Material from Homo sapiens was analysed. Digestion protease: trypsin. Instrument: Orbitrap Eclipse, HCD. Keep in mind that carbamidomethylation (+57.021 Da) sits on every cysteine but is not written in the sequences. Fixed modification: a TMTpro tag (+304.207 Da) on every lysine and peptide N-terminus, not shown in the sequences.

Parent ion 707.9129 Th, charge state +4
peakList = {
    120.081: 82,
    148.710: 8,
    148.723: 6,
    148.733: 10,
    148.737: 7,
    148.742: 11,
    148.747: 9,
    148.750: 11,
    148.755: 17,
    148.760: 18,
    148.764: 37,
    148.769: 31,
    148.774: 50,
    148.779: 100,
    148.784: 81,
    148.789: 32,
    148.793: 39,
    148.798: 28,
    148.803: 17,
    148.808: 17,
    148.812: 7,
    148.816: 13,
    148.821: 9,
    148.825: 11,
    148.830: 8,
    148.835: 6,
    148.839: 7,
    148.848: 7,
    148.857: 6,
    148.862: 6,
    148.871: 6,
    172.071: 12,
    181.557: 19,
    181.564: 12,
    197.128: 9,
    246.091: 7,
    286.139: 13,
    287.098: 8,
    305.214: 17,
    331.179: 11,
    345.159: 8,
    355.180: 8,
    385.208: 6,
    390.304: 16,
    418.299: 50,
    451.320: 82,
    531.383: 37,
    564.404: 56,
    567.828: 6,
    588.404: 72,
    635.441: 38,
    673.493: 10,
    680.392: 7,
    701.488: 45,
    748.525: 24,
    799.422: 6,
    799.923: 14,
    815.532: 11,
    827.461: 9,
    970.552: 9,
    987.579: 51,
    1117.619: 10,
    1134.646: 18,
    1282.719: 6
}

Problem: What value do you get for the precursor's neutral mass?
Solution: 2827.622 Da; that is (m/z − 1.00728) times 4.

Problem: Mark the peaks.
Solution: 451.320 y1 +K, 564.404 y2 +I, 635.441 y3 +A, 748.525 y4 +L, 418.299 b1 +I, 531.383 b2 +I, 588.404 b3 +G, 701.488 b4 +I, 815.532 b5 +N, 987.579 b7 +GD, 1134.646 b8 +F, 970.552 b7-NH3, 1117.619 b8-NH3, 390.304 a1, 673.493 a4, 172.071 int NG, 246.091 int NM, 286.139 int VDA, 287.098 int NGD, 345.159 int NMV, 385.208 int VVDA, 120.081 immonium F, 305.214 tag ion

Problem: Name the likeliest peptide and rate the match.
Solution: IIGINGDFFANMVVDAVLAIK
Confidence: almost certain

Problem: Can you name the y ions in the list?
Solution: y1, y2, y3 and y4.

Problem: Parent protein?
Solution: T-complex protein 1 subunit alpha (TCP1, P17987), residues 160 to 180.

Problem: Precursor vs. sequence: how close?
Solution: From the calculated m/z, 707.9115, an error of +2.0 ppm follows.

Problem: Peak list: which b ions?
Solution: b1, b2, b3, b4, b5, b7 and b8.